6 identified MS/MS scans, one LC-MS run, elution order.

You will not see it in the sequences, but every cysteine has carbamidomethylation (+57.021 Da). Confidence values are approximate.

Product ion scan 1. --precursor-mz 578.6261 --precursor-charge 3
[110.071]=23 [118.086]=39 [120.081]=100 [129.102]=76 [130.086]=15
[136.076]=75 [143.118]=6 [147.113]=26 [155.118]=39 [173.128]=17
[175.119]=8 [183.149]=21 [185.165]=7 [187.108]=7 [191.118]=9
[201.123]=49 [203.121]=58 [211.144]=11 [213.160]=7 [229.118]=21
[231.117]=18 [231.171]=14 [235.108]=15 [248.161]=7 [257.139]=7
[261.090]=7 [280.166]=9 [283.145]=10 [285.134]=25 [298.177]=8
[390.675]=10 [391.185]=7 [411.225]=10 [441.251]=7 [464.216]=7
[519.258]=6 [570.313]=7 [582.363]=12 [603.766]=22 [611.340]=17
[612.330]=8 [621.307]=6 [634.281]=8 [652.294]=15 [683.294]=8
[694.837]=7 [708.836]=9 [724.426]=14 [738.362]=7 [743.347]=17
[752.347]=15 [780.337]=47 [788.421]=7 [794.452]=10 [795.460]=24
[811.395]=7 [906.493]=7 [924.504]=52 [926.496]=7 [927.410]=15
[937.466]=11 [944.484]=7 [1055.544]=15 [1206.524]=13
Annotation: {"118.09": "y1", "120.08": "imm(F)", "213.16": "y2-H2O", "231.17": "y2", "235.11": "a2", "280.17": "internal-PLS-H2O", "298.18": "internal-PLS", "519.26": "b4", "603.77": "b10^2", "634.28": "b5", "652.29": "b11^2", "708.84": "b12^2", "743.35": "b13-H2O^2", "752.35": "b13^2", "1206.52": "b10"}
First choice: DFKQDGEKEEPLSIV
Conf.: 0.99
Monoisotopic mass: 1732.8519 Da
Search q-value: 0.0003
Species: Mus musculus
Likely interfering peptide: VMEALSLYTK, charge 2, m/z 577.81; its peaks: y1 147.11, b2 231.12, y2 248.16, y3 411.23, y5 611.34, y6 724.43, y7 795.46, y8 924.50, y9 1055.54

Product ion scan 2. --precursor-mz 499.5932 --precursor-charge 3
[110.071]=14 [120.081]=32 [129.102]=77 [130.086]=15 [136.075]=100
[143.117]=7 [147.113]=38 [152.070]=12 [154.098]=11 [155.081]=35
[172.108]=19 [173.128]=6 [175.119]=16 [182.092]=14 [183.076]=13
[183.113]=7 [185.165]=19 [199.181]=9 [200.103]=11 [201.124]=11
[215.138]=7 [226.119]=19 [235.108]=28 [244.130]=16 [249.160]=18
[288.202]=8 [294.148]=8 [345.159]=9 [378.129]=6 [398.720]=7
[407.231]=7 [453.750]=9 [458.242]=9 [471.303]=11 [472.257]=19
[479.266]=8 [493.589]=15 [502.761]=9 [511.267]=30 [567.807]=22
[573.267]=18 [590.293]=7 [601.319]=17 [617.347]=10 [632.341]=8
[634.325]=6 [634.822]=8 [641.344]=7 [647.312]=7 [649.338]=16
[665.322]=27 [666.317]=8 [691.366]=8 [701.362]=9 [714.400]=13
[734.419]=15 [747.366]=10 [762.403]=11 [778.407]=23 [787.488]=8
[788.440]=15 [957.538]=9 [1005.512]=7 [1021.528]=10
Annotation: {"129.10": "y1-H2O", "130.09": "y1-NH3", "136.08": "imm(Y)", "147.11": "y1", "172.11": "a2", "182.09": "b2-H2O", "183.08": "b2-NH3", "200.10": "b2", "235.11": "internal-AY", "244.13": "internal-DK", "294.15": "y2", "345.16": "b3-H2O", "407.23": "y3", "453.75": "y7^2", "458.24": "b4-H2O", "479.27": "y8-CH4SO^2", "493.59": "prec-H2O^3", "511.27": "y8^2", "567.81": "y9^2", "573.27": "b5-H2O", "601.32": "y5-CH4SO", "647.31": "y5-H2O", "649.34": "y10^2", "665.32": "y5", "701.36": "b6-H2O", "714.40": "y6-CH4SO", "778.41": "y6", "1021.53": "y8"}
First choice: QAYIDKLEELM(+15.99)K
Conf.: 0.99
Monoisotopic mass: 1495.7592 Da
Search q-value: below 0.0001
Species: Mus musculus

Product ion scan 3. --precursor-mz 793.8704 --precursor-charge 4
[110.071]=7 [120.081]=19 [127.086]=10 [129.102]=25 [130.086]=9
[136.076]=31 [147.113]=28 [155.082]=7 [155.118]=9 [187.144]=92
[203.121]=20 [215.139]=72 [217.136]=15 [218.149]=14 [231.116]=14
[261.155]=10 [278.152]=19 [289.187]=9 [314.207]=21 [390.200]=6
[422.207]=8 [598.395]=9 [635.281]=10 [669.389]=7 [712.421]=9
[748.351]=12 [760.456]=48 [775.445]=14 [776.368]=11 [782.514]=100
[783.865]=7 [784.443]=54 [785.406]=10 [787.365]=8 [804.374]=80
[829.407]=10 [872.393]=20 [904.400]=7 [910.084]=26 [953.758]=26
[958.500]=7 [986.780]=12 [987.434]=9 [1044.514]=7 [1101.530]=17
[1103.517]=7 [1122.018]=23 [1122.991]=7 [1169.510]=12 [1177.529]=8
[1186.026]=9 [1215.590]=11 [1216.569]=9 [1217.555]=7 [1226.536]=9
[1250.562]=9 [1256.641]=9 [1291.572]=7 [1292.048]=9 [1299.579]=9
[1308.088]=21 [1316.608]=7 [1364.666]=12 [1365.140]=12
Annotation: {"110.07": "imm(H)", "129.10": "y1-H2O", "130.09": "y1-NH3", "147.11": "y1", "187.14": "a2", "215.14": "b2", "278.15": "y2", "314.21": "b3", "635.28": "y5", "748.35": "y6", "872.39": "y22^3", "910.08": "y23^3", "953.76": "y24^3", "986.78": "y25^3", "1122.02": "y19^2", "1169.51": "y10-H2O", "1177.53": "y20-NH3^2", "1186.03": "y20^2", "1250.56": "y21^2", "1299.58": "y22-NH3^2", "1308.09": "y22^2"}
First choice: TLVMLDEQGEQLDRVEEGMNHINQDMK
Conf.: 0.90
Monoisotopic mass: 3171.4635 Da
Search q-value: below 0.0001
Species: Homo sapiens

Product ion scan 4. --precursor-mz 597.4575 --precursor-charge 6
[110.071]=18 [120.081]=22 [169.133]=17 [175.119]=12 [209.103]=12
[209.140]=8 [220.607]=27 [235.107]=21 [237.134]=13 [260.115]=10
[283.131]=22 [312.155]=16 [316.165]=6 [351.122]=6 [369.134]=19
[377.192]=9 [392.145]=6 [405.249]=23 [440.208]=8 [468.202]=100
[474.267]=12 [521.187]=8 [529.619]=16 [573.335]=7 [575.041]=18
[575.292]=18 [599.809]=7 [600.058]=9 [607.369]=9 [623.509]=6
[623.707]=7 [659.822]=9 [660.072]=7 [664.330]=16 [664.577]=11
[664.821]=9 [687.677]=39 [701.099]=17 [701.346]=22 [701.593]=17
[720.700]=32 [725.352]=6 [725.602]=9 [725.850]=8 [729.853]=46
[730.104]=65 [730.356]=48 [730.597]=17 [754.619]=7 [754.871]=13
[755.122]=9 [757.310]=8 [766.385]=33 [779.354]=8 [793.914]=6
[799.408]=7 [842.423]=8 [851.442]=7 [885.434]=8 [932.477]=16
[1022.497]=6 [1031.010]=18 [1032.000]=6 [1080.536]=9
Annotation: {"110.07": "imm(H)", "120.08": "imm(F)", "175.12": "y1", "209.10": "b2", "209.14": "internal-VH-CO", "237.13": "internal-VH", "283.13": "b5^2", "312.16": "internal-PVD", "351.12": "b3-H2O", "369.13": "b3", "392.15": "internal-DFE", "405.25": "y10^3", "440.21": "a4", "468.20": "b4", "521.19": "internal-DFEE", "529.62": "y13^3", "607.37": "y10^2", "664.33": "b6", "687.68": "y18^3", "720.70": "y19^3", "766.39": "y20^3", "779.35": "b7", "799.41": "y21^3", "842.42": "y22^3", "851.44": "y14^2", "885.43": "y23^3", "1022.50": "y18-NH3^2", "1031.01": "y18^2", "1080.54": "y19^2"}
First choice: HACVPVDFEEVHVSSNADEEDIRNAIMAIRR
Conf.: 0.99
Monoisotopic mass: 3578.6994 Da
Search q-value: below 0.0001

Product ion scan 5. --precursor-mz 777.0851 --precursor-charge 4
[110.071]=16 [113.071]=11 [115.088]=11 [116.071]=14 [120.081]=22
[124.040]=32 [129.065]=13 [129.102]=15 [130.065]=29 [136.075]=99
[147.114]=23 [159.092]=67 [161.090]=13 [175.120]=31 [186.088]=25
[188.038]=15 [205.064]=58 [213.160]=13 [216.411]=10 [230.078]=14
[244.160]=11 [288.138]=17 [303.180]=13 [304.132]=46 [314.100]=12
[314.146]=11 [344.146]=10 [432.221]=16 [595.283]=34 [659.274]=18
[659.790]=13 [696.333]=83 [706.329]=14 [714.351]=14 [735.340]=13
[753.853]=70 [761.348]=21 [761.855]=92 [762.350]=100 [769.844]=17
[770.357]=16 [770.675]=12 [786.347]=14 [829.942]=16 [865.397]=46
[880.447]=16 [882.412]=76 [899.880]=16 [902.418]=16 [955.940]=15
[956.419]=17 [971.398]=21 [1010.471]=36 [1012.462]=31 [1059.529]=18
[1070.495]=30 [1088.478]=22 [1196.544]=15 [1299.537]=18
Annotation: {"136.08": "imm(Y)", "159.09": "imm(W)", "175.12": "y1", "303.18": "y2", "314.15": "internal-GQQ", "344.15": "internal-DVE", "432.22": "y3", "595.28": "y4", "659.27": "b10^2", "696.33": "y5", "882.41": "y6", "971.40": "b7-H2O", "1010.47": "y7", "1088.48": "b8", "1299.54": "b10-H2O"}
First choice: ETWDDRWVNDVEDSYGQQWTYEQR
Conf.: 0.90
Monoisotopic mass: 3104.3173 Da
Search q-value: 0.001
Species: Mus musculus

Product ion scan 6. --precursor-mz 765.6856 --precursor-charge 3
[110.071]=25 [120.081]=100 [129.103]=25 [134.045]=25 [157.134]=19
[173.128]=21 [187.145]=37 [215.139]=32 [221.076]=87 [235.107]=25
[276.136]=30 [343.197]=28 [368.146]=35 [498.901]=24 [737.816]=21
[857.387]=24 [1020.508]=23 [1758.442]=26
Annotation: {"120.08": "imm(F)", "134.05": "y1", "187.15": "a2", "215.14": "b2", "221.08": "y2", "235.11": "internal-FS", "276.14": "internal-FQ", "343.20": "b3", "368.15": "y3"}
First choice: TLQPSNPTEGSNPDTLFQFSD
Conf.: 0.90
Monoisotopic mass: 2294.0339 Da
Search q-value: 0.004
Species: Mus musculus

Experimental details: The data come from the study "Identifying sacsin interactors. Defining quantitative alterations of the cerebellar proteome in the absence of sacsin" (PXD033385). Species listed for the study: Homo sapiens and Mus musculus. Recorded for this sample: strain: C57BL/6; material: cerebellum; genotype: wild type; extract: whole tissue lysate (8 M urea); method: Orbitrap Exploris 480. Protein digestion was performed with trypsin. The spectra were recorded with HCD fragmentation.